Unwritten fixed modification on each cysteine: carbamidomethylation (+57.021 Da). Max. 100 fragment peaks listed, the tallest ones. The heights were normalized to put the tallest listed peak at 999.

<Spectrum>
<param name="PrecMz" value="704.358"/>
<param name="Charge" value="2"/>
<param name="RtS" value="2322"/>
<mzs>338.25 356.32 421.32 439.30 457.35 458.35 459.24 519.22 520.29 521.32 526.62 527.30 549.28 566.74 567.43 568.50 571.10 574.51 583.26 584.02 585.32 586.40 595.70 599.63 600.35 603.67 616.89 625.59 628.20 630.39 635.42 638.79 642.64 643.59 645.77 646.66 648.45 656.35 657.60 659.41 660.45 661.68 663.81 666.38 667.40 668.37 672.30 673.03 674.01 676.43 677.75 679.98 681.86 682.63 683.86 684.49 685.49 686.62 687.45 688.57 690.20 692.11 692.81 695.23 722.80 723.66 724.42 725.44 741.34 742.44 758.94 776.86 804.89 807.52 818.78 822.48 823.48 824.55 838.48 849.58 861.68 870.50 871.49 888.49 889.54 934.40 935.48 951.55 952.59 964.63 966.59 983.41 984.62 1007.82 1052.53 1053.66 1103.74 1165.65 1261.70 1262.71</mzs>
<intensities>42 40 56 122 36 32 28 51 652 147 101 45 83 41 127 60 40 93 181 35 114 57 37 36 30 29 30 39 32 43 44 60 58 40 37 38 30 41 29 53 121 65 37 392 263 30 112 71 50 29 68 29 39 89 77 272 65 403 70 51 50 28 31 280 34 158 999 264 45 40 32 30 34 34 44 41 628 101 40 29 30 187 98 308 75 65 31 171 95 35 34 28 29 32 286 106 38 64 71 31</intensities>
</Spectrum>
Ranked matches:
1. ELLTQVGM[+15.9949]PFQ[+0.9840]K: 99%
Modified residues: oxidation on M8 and deamidation on Q11
Chemical formula: C63H102N14O20S
Theoretical neutral mass: 1406.7116 Da
Cleavages seen: 6 of 11
Observed mass: 1406.701 Da
Order not shown by the fragments: E1-L2, G7-M8, P9-K12
Peak assignments:
mz,ion
338.25,b3-H2O
356.32,b3
439.30,b4-H2O
457.35,b4
520.29,y4
521.32,y4 isotope
567.43,b5-H2O
574.51,y10-H2O++
583.26,y10++
585.32,b5
586.40,b5 isotope
666.38,b6-H2O
684.49,b6
685.49,b6 isotope
695.23,p-H2O++
724.42,y6
725.44,y6 isotope
823.48,y7
824.55,y7 isotope
870.50,b8-H2O
888.49,b8
889.54,b8 isotope
951.55,y8
952.59,y8 isotope
1052.53,y9
1053.66,y9 isotope
1165.65,y10

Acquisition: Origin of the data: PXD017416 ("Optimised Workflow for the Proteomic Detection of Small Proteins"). Sample: Bacillus subtilis subsp. subtilis str. 168. Sample conditions: strain: 168 trp+; material: cells (intracellular proteins); extract: Arg-C digest; method: LTQ Orbitrap Elite, CID. Note that fragmentation was by CID. MS2 resolution: low (0.5 m/z tolerance).